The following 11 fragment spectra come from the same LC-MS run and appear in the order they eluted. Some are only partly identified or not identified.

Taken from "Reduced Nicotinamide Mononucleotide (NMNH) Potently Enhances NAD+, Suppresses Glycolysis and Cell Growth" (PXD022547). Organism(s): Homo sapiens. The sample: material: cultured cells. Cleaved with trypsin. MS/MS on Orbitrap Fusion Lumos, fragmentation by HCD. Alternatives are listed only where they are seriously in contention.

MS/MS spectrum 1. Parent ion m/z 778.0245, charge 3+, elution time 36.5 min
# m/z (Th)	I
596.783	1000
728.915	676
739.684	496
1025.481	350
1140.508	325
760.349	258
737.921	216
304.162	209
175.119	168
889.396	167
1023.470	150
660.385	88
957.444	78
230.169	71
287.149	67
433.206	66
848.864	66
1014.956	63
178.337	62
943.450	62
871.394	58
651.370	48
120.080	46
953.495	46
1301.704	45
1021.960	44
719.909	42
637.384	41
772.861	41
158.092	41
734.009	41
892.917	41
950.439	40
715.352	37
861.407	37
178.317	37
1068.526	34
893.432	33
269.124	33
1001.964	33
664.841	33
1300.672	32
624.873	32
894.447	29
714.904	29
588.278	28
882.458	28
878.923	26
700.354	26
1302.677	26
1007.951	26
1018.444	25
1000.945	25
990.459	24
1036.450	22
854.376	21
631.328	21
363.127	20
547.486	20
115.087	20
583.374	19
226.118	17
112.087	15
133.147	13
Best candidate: DGPPLRGSNMDFREPTEEER
Probability correct: 90%
Fragment matches: imm R-NH3 (112.087), imm F (120.080), y1-NH3 (158.092), y1 (175.119), y2 (304.162), y3 (433.206), y9-NH3++ (588.278), y9++ (596.783), y19+++ (739.684), y6 (760.349), y14++ (848.864), y7 (889.396), b9 (894.447), b17++ (950.439), b18++ (1014.956), y17-NH3++ (1023.470), b10 (1025.481), b11 (1140.508)

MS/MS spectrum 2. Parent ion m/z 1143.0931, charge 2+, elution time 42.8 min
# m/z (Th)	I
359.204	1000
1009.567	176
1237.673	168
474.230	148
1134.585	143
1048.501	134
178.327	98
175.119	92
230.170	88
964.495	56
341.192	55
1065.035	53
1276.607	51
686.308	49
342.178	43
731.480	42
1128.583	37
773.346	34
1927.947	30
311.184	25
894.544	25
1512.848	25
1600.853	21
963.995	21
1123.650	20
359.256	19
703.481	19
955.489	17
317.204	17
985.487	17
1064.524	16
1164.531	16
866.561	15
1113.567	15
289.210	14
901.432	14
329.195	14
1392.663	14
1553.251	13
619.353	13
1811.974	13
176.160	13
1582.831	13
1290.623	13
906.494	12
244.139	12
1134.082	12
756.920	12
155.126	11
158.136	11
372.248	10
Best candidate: SGK[+229.1629]YDLDFK[+229.1629]SPDDPSR
Probability correct: 75%
Lower-ranked matches: other - 25%
Fragment matches: y1 (175.119), tag ion (230.170), y2-H2O (244.139), y3-H2O (341.192), y3-NH3 (342.178), y3 (359.204), y4 (474.230), y6 (686.308), b9++ (756.920), y7 (773.346), b12++ (906.494), b13-NH3++ (955.489), b13++ (963.995), y8-NH3 (1113.567), prec-H2O++ (1134.082), prec-NH3++ (1134.585), b9 (1512.848), b10-NH3 (1582.831), b12 (1811.974)

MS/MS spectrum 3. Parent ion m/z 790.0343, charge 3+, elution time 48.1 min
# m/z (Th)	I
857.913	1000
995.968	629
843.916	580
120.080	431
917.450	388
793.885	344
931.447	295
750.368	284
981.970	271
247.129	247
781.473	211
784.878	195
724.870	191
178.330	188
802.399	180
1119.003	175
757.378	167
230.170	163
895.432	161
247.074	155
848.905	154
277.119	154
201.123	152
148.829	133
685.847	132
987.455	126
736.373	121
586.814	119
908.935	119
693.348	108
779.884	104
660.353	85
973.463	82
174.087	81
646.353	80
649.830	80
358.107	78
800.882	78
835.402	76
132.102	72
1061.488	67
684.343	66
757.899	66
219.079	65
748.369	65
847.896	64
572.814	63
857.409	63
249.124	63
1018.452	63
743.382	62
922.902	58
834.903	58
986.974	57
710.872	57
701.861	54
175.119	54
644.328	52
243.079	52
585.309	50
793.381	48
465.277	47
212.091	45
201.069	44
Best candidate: NSPEDK[+229.1629]RAGGEESQFEMDI
Probability correct: 90%
Fragment matches: imm F (120.080), y1 (132.102), a2 (174.087), internal-MD-CO (219.079), tag ion (230.170), internal-MD (247.074), y2 (247.129), internal-FE-CO (249.124), internal-FE (277.119), b11++ (685.847), b12++ (750.368), b13-H2O++ (784.878), b13++ (793.885), b14-H2O++ (848.905), b14++ (857.913), b15++ (931.447), b16-NH3++ (987.455), b16++ (995.968), b17++ (1061.488), b18++ (1119.003)

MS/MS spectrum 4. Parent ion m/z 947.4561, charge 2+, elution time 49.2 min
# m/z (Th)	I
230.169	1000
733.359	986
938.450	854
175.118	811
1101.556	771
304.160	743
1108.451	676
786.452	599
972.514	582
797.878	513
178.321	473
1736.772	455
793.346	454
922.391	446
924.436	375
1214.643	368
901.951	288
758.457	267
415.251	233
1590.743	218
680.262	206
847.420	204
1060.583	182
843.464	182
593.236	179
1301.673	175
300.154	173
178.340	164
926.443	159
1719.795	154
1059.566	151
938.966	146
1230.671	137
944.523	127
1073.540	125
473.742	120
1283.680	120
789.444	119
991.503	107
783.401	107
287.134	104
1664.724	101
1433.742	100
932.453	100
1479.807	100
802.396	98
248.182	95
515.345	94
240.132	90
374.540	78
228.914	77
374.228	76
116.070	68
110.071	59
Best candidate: [+229.1629]-GAVEK[+72.0211]GEELSC[+57.0215]EER
Probability correct: 75%
Lower-ranked matches: other - 25%
Fragment matches: y1 (175.118), tag ion (230.169), y2-NH3 (287.134), internal-AVE (300.154), y2 (304.160), y4 (593.236), y5 (680.262), a5 (758.457), b5 (786.452), y6 (793.346), y7 (922.391), prec-H2O++ (938.450), a7 (944.523), b7 (972.514), b8 (1101.556), y9 (1108.451), b9 (1214.643), b10 (1301.673), b12 (1590.743), b13 (1719.795)

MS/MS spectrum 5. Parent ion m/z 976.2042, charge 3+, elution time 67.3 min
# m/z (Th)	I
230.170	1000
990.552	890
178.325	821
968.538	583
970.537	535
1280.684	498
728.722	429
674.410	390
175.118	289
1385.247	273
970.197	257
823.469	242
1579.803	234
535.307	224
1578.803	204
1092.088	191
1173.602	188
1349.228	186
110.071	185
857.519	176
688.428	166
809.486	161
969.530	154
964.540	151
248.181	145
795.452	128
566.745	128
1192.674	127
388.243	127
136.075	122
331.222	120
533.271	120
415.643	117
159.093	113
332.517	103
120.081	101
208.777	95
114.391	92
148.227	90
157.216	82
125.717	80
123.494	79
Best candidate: [+229.1629]-TGFINLDK[+229.1629]PSNPSSHEVVAWIR at M+1
Probability correct: 90%
Fragment matches: imm H (110.071), imm F (120.081), imm W (159.093), y1 (175.118), tag ion (230.170), b1 (331.222), b2 (388.243), b3 (535.307), b8++ (674.410), b11++ (823.469), b6-H2O (857.519), y15++ (968.538), prec-NH3+++ (970.197), prec-NH3+++ isotope (970.537), b7 (990.552), b16++ (1092.088), y11 (1280.684), y14 (1578.803), y14 isotope (1579.803)

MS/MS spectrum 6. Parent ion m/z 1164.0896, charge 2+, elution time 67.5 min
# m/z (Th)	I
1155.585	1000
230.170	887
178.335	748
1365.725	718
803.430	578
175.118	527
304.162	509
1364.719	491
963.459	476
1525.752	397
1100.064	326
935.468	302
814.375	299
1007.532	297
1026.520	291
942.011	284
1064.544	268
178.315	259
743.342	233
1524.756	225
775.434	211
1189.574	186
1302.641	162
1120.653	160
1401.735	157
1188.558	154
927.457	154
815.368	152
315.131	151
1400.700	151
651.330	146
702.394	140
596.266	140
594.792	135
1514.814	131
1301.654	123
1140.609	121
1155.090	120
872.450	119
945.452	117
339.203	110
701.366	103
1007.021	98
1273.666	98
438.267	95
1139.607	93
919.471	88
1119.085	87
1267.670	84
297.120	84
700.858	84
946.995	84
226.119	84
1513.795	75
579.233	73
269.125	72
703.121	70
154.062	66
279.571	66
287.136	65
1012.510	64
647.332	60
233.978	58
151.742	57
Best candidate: EANMK[+229.1629]C[+57.0215]PQIVIAFYEER
Probability correct: 99%
Fragment matches: y1 (175.118), internal-PQ (226.119), tag ion (230.170), a3 (287.136), b3-H2O (297.120), y2 (304.162), b3 (315.131), internal-PQI (339.203), y4-NH3 (579.233), b8++ (594.792), y4 (596.266), b9++ (651.330), b10++ (700.858), y5 (743.342), a5 (775.434), b5 (803.430), y6 (814.375), y7 (927.457), a6 (935.468), b6-H2O (945.452), b6 (963.459), y14++ (1007.021), b15++ (1012.510), y8 (1026.520), y9 (1139.607), y9 isotope (1140.609), prec-H2O++ (1155.090), prec-NH3++ (1155.585), b8 (1188.558), y10 (1267.670), a9 (1273.666), b9 (1301.654), y11 (1364.719), y11 isotope (1365.725), b10 (1400.700), b11 (1513.795), y12 (1524.756), y12 isotope (1525.752)

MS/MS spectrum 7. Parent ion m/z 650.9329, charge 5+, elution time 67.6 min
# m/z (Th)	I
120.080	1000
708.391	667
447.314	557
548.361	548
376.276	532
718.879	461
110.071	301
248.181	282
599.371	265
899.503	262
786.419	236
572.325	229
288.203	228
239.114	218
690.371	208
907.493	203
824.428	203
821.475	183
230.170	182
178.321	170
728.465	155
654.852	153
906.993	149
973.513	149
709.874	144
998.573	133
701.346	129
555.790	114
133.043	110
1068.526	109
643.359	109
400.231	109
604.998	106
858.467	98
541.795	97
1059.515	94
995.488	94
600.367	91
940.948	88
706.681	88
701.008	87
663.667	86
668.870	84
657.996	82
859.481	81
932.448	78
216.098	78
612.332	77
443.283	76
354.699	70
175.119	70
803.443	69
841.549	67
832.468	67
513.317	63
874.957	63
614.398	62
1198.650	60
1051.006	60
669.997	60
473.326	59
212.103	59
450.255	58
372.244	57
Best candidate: [+229.1629]-HTGPGILSMANAGPNTN[+0.9840]GSQFFIC[+57.0215]TAK[+229.1629]
Probability correct: 80%
Lower-ranked matches: other - 20%
Fragment matches: imm H (110.071), imm F (120.080), imm C(cam) (133.043), internal-PN (212.103), internal-NT (216.098), tag ion (230.170), y4++ (354.699), y1 (376.276), y2 (447.314), y3 (548.361), b11++ (654.852), b12++ (690.371), y4 (708.391), b13-H2O++ (709.874), b13++ (718.879), y5 (821.475), b15++ (824.428), b16++ (874.957), b19-H2O++ (995.488), b20-H2O++ (1059.515), b20++ (1068.526)

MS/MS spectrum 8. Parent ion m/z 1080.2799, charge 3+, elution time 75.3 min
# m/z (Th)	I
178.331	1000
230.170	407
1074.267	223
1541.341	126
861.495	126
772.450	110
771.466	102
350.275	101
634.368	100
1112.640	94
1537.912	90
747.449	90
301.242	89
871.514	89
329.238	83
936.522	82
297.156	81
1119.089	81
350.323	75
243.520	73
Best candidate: [+229.1629]-VSGGLEVLAEK[+229.1629]C[+57.0215]PNLTHLNLSGNK[+229.1629] at M+1
Probability correct: 90%
Fragment matches: tag ion (230.170), a1 (301.242), b1 (329.238), y4 (634.368), y5 (747.449), b11++ (771.466), b6 (772.450), y6 (861.495), b7 (871.514), prec-NH3+++ (1074.267), y16-NH3++ (1119.089)

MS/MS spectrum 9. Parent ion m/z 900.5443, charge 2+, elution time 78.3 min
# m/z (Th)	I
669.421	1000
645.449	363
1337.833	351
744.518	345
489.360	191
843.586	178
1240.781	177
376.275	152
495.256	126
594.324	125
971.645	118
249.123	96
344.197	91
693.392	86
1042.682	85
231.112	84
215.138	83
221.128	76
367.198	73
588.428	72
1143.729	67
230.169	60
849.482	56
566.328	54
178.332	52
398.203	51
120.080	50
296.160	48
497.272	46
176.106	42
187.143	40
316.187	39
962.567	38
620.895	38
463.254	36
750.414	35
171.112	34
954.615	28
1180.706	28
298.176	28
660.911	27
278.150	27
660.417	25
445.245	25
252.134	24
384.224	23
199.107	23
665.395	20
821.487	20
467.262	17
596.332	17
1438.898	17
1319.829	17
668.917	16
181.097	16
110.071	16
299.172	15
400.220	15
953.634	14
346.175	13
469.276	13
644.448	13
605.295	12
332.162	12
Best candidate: FTITPPTAQVVGVLK[+229.1629]
Probability correct: 99%
Fragment matches: imm F (120.080), internal-TP-CO (171.112), internal-TP-H2O (181.097), internal-TI-CO (187.143), internal-TP (199.107), internal-TI (215.138), a2 (221.128), tag ion (230.169), b2-H2O (231.112), b2 (249.123), internal-TPP-H2O (278.150), internal-TPP (296.160), internal-TIT-H2O (298.176), internal-AQV (299.172), internal-TIT (316.187), b3-H2O (344.197), internal-PPTA (367.198), y1 (376.275), internal-QVVG (384.224), internal-PTAQ (398.203), internal-TAQV (400.220), b4-H2O (445.245), b4 (463.254), y2 (489.360), internal-PPTAQ (495.256), internal-PTAQV (497.272), y3 (588.428), internal-PPTAQV (594.324), y10++ (620.895), y4 (645.449), y11-H2O++ (660.417), y11-NH3++ (660.911), y11++ (669.421), y5 (744.518), y6 (843.586), y7-NH3 (954.615), y7 (971.645), y8 (1042.682), y9 (1143.729), y10 (1240.781), y11-H2O (1319.829), y11 (1337.833)

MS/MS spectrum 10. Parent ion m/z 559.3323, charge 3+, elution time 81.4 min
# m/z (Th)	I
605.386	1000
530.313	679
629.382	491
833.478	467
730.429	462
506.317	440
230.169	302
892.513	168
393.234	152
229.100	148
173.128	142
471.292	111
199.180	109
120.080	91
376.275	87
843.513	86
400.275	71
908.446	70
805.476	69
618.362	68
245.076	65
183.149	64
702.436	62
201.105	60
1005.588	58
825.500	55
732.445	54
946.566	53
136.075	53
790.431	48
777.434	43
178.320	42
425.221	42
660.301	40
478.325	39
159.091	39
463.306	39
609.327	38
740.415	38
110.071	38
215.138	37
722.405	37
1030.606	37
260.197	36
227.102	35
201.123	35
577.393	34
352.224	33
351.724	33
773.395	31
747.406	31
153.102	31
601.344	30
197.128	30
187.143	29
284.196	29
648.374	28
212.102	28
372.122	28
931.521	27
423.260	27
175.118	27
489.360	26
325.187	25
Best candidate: [+229.1629]-YIVPMLTVD[-18.0106]GK[+229.1629]
Probability correct: 90%
Fragment matches: imm Y (136.075), internal-TV-CO (173.128), internal-LT-CO (187.143), internal-VP (197.128), internal-PM-CO (201.105), internal-TV (201.123), internal-LT (215.138), internal-PM (229.100), tag ion (230.169), y1 (376.275), b1 (393.234), a2 (478.325), b2 (506.317), y3 (530.313), a3 (577.393), b3 (605.386), y4 (629.382), b4 (702.436), y5 (730.429), y6-H2O (825.500), b5 (833.478), y6 (843.513), b6 (946.566)

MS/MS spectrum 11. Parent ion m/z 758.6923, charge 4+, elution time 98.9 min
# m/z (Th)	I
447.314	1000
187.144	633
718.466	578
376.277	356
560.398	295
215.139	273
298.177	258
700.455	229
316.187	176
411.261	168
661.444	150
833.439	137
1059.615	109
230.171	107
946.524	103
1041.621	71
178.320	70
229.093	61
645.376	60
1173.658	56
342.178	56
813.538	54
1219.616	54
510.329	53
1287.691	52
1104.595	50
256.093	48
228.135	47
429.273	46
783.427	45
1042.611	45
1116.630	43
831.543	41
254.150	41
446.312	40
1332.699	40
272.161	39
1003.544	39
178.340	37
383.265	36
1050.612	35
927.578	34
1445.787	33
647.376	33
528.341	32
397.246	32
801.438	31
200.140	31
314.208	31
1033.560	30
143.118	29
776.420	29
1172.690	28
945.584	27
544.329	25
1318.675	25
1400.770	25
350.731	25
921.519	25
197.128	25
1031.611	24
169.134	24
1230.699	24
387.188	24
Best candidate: TLTIVDTGIGMTK[+229.1629]ADLINNLGTIAK[+229.1629]
Probability correct: 50%
Lower-ranked matches: TLTLVDTGIGMTK[+229.1629]ADLINNLGTIAK[+229.1629] - 50%
The I/L forms fit the peaks equally well.
Fragment matches under the best match: a2 (187.144), b2-H2O (197.128), internal-IN-CO (200.140), b2 (215.139), internal-IN (228.135), internal-NN (229.093), tag ion (230.171), internal-TGI-H2O (254.150), internal-TGI (272.161), b3-H2O (298.177), internal-TIV (314.208), b3 (316.187), internal-INN (342.178), y5-H2O++ (350.731), y1 (376.277), internal-DTGI (387.188), b4-H2O (411.261), b4 (429.273), y2 (447.314), b5-H2O (510.329), b5 (528.341), internal-K[+229.1629]AD (544.329), y3 (560.398), internal-TK[+229.1629]AD (645.376), internal-GMTK[+229.1629] (647.376), y4 (661.444), y5-H2O (700.455), y5 (718.466), b8-H2O (783.427), b8 (801.438), y6-H2O (813.538), y6 (831.543), b16-H2O++ (921.519), y7-H2O (927.578), y7 (945.584), y8-H2O (1041.621), y8-NH3 (1042.611), y16-H2O++ (1050.612), y16++ (1059.615)